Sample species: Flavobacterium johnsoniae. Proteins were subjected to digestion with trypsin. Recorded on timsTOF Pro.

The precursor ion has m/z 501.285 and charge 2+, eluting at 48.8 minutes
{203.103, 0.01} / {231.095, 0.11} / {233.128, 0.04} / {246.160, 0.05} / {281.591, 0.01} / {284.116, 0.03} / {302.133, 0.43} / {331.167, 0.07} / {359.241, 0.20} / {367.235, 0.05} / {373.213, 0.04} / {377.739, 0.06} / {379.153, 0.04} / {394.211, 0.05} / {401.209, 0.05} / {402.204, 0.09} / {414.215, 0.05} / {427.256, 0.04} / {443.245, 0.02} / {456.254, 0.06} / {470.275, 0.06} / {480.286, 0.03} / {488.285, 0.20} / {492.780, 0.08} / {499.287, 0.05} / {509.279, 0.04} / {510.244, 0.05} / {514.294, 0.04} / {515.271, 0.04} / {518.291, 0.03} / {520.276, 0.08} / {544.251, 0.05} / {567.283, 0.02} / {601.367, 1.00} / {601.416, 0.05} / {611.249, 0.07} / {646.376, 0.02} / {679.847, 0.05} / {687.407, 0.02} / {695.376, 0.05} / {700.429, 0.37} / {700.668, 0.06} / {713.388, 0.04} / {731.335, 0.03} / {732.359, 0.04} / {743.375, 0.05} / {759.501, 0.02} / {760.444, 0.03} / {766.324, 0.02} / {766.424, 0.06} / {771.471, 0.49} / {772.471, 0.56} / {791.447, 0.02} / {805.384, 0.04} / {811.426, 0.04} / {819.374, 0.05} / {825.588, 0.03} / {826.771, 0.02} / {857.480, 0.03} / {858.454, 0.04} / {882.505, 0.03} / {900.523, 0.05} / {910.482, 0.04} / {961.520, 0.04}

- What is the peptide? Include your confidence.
  1. TEAVLELAR (very strong)

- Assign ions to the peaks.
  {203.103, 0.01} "a2" / {231.095, 0.11} "b2" / {233.128, 0.04} "none" / {246.160, 0.05} "y2" / {281.591, 0.01} "none" / {284.116, 0.03} "none" / {302.133, 0.43} "b3" / {331.167, 0.07} "none" / {359.241, 0.20} "y3" / {367.235, 0.05} "none" / {373.213, 0.04} "none" / {377.739, 0.06} "none" / {379.153, 0.04} "none" / {394.211, 0.05} "none" / {401.209, 0.05} "b4" / {402.204, 0.09} "none" / {414.215, 0.05} "none" / {427.256, 0.04} "internal LELA" / {443.245, 0.02} "none" / {456.254, 0.06} "none" / {470.275, 0.06} "y4-18" / {480.286, 0.03} "none" / {488.285, 0.20} "y4" / {492.780, 0.08} "p-17^2+" / {499.287, 0.05} "none" / {509.279, 0.04} "none" / {510.244, 0.05} "none" / {514.294, 0.04} "b5" / {515.271, 0.04} "none" / {518.291, 0.03} "none" / {520.276, 0.08} "none" / {544.251, 0.05} "none" / {567.283, 0.02} "none" / {601.367, 1.00} "y5" / {601.416, 0.05} "none" / {611.249, 0.07} "none" / {646.376, 0.02} "none" / {679.847, 0.05} "none" / {687.407, 0.02} "none" / {695.376, 0.05} "none" / {700.429, 0.37} "y6" / {700.668, 0.06} "none" / {713.388, 0.04} "none" / {731.335, 0.03} "none" / {732.359, 0.04} "none" / {743.375, 0.05} "none" / {759.501, 0.02} "none" / {760.444, 0.03} "none" / {766.324, 0.02} "none" / {766.424, 0.06} "none" / {771.471, 0.49} "y7" / {772.471, 0.56} "none" / {791.447, 0.02} "none" / {805.384, 0.04} "none" / {811.426, 0.04} "none" / {819.374, 0.05} "none" / {825.588, 0.03} "none" / {826.771, 0.02} "none" / {857.480, 0.03} "none" / {858.454, 0.04} "none" / {882.505, 0.03} "y8-18" / {900.523, 0.05} "y8" / {910.482, 0.04} "none" / {961.520, 0.04} "none"

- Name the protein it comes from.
  CarboxypepD_reg-like domain-containing protein (SAMN05444388_11198, A0A1M5TEN5), residues 578 to 586 (shared; other genes: 1).

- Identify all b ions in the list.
  b2, b3, b4 and b5.